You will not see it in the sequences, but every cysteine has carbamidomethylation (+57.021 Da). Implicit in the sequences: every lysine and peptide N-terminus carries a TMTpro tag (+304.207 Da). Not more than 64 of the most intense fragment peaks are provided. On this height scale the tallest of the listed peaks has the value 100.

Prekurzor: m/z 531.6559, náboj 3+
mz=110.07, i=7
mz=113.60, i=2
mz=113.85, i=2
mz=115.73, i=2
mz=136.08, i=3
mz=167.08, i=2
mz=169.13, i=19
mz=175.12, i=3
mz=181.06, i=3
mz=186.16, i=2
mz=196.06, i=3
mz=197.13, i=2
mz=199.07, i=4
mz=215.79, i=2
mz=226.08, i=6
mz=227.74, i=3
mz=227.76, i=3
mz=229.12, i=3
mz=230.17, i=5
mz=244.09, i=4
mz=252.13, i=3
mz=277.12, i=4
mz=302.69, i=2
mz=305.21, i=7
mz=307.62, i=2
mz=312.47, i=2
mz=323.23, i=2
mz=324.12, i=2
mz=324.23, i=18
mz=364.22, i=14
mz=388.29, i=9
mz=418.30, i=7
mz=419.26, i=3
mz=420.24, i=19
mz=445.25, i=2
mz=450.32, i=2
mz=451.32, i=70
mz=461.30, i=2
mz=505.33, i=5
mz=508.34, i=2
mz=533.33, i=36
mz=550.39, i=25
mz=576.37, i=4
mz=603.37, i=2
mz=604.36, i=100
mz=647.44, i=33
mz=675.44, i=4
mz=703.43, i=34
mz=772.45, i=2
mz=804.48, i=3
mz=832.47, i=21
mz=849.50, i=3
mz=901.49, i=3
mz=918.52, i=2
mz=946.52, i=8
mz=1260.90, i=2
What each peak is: [(451.32, "y1"), (550.39, "y2"), (647.44, "y3"), (324.23, "y3++"), (420.24, "b1"), (533.33, "b2"), (604.36, "b3"), (703.43, "b4"), (832.47, "b5"), (946.52, "b6"), (505.33, "a2"), (576.37, "a3"), (675.44, "a4"), (804.48, "a5"), (918.52, "a6"), (169.13, "int. PV-CO"), (197.13, "int. PV"), (226.08, "int. EN-H2O"), (229.12, "int. VE"), (244.09, "int. EN"), (305.21, "intact tag")]
Peptide call: DLAVENPVK
ID confidence: very strong, 99%
PTMs: only the fixed ones
Chemical formula: C59[13C]14H123N13[15N]4O21
Bonds covered: 8 of 8
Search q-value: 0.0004
Precursor neutral mass: 1591.946 Da

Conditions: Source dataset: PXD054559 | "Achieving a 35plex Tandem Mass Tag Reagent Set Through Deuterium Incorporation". Origin (species): Homo sapiens. Proteolysis was carried out with trypsin. Frag. method: HCD.